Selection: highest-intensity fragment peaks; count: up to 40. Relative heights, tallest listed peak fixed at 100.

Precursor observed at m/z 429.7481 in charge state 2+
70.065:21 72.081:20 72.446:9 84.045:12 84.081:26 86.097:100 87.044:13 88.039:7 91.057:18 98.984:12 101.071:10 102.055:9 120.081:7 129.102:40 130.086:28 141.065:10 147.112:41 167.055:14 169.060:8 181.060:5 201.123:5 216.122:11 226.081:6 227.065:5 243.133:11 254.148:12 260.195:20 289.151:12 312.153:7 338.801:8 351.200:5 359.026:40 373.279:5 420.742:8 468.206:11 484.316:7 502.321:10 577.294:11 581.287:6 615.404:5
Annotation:
| m/z | ion |
|---|---|
| 147.112 | y1 |
| 260.195 | y2 |
| 373.279 | y3 |
| 502.321 | y4 |
| 615.404 | y5 |
| 129.102 | y1-H2O |
| 130.086 | y1-NH3 |
| 484.316 | y4-H2O |
| 226.081 | b2-H2O |
| 227.065 | b2-NH3 |
| 468.206 | b4-H2O |
| 581.287 | b5-H2O |
| 101.071 | a1 |
| 420.742 | precursor-H2O++ |
| 243.133 | internal IE |
| 84.045 | immonium E-H2O |
| 84.081 | immonium K-NH3 |
| 86.097 | immonium L/I |
| 88.039 | immonium D |
| 102.055 | immonium E |
Call: QDIELLK (very strong)
PTMs: none
Monoisotopic mass: 857.4858 Da
Intensity explained: 60%
Cleavages seen: 5 of 6
From protein: Alternative thymidylate synthase-like protein (NITMOv2_4862, A0A0K2GJU8)
Residues: 410-416
Measured neutral mass: 857.482 Da

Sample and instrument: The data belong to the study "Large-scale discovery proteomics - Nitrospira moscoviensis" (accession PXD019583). In terms of species, the sample is from Nitrospira moscoviensis. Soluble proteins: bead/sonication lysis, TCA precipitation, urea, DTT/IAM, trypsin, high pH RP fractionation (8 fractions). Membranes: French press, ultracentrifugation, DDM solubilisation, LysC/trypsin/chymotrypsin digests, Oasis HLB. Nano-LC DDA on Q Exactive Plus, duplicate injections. The proteins underwent trypsin digestion.